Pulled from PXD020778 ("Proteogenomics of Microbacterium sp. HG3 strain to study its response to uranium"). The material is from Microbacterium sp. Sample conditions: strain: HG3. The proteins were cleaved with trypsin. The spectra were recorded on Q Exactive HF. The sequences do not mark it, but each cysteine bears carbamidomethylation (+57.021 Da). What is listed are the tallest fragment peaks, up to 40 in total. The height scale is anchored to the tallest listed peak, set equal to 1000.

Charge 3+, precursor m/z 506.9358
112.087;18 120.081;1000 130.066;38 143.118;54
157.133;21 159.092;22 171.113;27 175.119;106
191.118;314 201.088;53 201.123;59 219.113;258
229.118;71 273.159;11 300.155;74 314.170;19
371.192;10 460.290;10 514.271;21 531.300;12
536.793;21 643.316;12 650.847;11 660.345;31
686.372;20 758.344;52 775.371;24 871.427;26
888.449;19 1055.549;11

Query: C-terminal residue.
R, that is, arginine.

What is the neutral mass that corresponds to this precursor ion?
From (m/z − 1.00728) × 3 we get 1517.786 Da.

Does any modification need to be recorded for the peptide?
No modification to report.

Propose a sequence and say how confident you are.
FAVEALIDEARER
Estimated probability: 99%

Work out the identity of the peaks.
175.119	y_1
531.300	y_4
660.345	y_5
775.371	y_6
888.449	y_7
536.793	y_9^2+
650.847	y_11^2+
686.372	y_12^2+
219.113	b_2
514.271	y_4-NH3
643.316	y_5-NH3
758.344	y_6-NH3
871.427	y_7-NH3
1055.549	y_9-NH3
191.118	a_2
143.118	internal AV-CO
171.113	internal AV
201.088	internal EA
201.123	internal VE-CO
229.118	internal VE
300.155	internal AVE
314.170	internal EAL
371.192	internal AVEA
112.087	imm R-NH3
120.081	imm F

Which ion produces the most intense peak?
The peak at m/z 120.081 belongs to imm F, i.e. the immonium ion of phenylalanine.

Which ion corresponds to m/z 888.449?
m/z: 888.449 | Ion: y_7 | Description: the last 7 residues (IDEARER), charge 1+